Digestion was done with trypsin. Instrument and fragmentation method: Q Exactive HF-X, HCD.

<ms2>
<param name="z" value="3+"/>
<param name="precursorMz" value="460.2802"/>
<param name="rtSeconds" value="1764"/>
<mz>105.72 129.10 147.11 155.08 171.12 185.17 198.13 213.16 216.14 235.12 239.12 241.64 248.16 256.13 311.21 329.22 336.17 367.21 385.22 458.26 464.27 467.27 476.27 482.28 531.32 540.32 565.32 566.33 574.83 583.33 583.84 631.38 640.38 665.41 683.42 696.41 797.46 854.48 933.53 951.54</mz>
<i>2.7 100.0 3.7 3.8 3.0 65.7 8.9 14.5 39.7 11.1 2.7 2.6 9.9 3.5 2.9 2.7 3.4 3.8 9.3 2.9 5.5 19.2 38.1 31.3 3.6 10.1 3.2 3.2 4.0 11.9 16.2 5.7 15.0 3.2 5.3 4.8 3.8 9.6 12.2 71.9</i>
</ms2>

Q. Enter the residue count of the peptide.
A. It contains 13 residues.

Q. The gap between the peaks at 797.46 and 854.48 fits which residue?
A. The interval measures 57.02 and matches glycine (G), residue mass 57.02.

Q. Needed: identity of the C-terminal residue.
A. Lysine (K).

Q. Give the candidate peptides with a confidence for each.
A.
- VLSKPGTITPHTK, probability 0.99

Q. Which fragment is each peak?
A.
* 129.10 = y1-H2O
* 147.11 = y1
* 155.08 = int PG
* 185.17 = a2
* 198.13 = int SK-H2O
* 213.16 = b2
* 216.14 = int SK
* 235.12 = int PH
* 239.12 = int HT
* 241.64 = y4(2+)
* 248.16 = y2
* 256.13 = int PGT
* 311.21 = int LSK-H2O
* 329.22 = int LSK
* 336.17 = int TPH
* 367.21 = y3-H2O
* 385.22 = y3
* 464.27 = y4-H2O
* 467.27 = y9-H2O(2+)
* 476.27 = y9(2+)
* 482.28 = y4
* 531.32 = y10-H2O(2+)
* 540.32 = y10(2+)
* 565.32 = y5-H2O
* 574.83 = y11-H2O(2+)
* 583.33 = y5
* 583.84 = y11(2+)
* 631.38 = y12-H2O(2+)
* 640.38 = y12(2+)
* 665.41 = b7-H2O
* 683.42 = b7
* 696.41 = y6
* 797.46 = y7
* 854.48 = y8
* 933.53 = y9-H2O
* 951.54 = y9

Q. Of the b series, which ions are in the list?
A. b2 and b7.